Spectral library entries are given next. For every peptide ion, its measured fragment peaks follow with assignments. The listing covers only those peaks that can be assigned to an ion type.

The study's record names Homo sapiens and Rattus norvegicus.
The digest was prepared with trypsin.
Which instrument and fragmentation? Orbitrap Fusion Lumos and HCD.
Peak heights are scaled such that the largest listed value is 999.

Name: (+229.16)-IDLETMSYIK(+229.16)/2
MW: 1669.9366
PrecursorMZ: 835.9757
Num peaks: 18
136.077 70 imm. Y
230.172 999 intact tag
315.261 93 a_1+
343.256 136 b_1+
376.278 298 y_1+
458.284 434 b_2+
489.364 85 y_2+
571.369 72 b_3+
652.430 67 y_3+
672.417 50 a_4+
700.413 227 b_4+
739.459 94 y_4+
801.461 99 b_5+
932.498 51 b_6+
971.551 43 y_6+
1019.535 88 b_7+
1100.591 44 y_7+
1164.588 40 b_8-H2O+
P(correct): 0.99

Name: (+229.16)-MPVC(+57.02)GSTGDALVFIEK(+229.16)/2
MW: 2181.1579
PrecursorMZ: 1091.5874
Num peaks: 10
230.171 999 intact tag
333.217 285 a_1+
361.213 353 b_1+
376.278 134 y_1+
505.322 133 y_2+
557.334 72 b_3+
618.408 98 y_3+
717.370 107 b_4+
1134.514 180 b_9+
1318.640 72 b_11+
P(correct): 0.99